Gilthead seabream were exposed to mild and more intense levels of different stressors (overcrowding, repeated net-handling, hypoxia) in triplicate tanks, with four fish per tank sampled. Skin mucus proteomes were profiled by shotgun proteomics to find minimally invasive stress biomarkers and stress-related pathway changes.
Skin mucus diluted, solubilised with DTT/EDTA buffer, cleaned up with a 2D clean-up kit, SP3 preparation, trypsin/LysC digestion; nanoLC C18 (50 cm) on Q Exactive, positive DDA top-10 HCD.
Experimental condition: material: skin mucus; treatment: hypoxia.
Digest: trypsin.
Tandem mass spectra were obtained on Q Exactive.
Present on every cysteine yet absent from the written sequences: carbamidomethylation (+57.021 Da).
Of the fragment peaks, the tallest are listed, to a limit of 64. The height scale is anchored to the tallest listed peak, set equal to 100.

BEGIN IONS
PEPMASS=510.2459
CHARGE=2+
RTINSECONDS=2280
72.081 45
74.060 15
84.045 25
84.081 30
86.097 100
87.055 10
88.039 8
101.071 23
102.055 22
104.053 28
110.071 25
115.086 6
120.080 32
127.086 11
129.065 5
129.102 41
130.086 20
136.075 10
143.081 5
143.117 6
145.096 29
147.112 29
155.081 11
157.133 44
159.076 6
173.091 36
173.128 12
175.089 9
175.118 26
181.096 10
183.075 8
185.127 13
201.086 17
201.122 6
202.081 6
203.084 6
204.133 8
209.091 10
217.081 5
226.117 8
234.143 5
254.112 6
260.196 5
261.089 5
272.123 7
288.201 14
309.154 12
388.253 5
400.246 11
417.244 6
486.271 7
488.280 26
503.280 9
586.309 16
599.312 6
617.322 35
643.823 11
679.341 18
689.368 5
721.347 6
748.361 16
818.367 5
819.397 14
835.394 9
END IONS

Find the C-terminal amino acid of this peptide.
Arginine, i.e. R.

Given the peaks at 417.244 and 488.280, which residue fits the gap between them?
Measured gap 71.036 versus residue mass 71.037: a match to alanine (A).

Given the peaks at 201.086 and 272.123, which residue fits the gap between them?
The gap amounts to 71.037; the matching residue is alanine (A) at residue mass 71.037.

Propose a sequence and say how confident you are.
EAAMEAELR
Conf.: 99%
Other candidates: none

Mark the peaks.
84.045 [imm E-H2O] | 86.097 [imm L/I] | 102.055 [a1+] | 104.053 [imm M] | 173.091 [a2+] | 175.118 [y1+] | 183.075 [b2-H2O+] | 201.086 [b2+] | 254.112 [b3-H2O+] | 272.123 [b3+] | 288.201 [y2+] | 417.244 [y3+] | 488.280 [y4+] | 599.312 [y5-H2O+] | 617.322 [y5+] | 748.361 [y6+] | 819.397 [y7+]